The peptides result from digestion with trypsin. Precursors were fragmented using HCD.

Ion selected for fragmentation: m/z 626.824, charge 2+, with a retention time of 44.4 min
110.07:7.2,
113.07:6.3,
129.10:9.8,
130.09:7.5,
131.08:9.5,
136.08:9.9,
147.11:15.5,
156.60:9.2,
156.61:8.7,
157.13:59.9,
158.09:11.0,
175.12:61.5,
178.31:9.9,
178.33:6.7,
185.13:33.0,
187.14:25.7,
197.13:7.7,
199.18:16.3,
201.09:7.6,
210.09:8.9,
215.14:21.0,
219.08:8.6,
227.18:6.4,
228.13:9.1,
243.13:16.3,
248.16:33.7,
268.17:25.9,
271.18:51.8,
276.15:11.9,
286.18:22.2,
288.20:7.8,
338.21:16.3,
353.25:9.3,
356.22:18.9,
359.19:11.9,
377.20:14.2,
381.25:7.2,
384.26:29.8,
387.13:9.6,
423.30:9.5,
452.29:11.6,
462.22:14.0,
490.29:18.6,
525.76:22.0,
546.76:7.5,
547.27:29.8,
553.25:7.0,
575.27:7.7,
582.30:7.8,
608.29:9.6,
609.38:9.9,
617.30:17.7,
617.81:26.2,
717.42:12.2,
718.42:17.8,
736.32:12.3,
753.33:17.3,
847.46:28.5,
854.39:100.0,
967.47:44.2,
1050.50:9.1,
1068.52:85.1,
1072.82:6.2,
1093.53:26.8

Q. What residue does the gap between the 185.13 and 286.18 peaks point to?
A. Gap of 101.05 observed, consistent with residue mass 101.05 for threonine (T).

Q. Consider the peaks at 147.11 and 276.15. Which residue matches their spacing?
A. The spacing of 129.04 matches glutamate (E), whose residue mass is 129.04.

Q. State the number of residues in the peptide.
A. The peptide has 11 residues.

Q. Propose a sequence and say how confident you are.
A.
1) ALTLTQYGEEK (near certain)

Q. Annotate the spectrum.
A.
129.10,y1-H2O
130.09,y1-NH3
136.08,imm Y
147.11,y1
157.13,a2
185.13,b2
187.14,internal-LT-CO
197.13,internal-LT-H2O
215.14,internal-LT
268.17,b3-H2O
276.15,y2
286.18,b3
381.25,b4-H2O
462.22,y4
525.76,y9-H2O 2+
582.30,y10-H2O 2+
617.81,precursor-H2O 2+
736.32,y6-NH3
753.33,y6
854.39,y7
967.47,y8
1050.50,y9-H2O
1068.52,y9

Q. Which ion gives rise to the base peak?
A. Ion: y7. m/z: 854.39. Corresponds to the last 7 residues (TQYGEEK), charge 1+.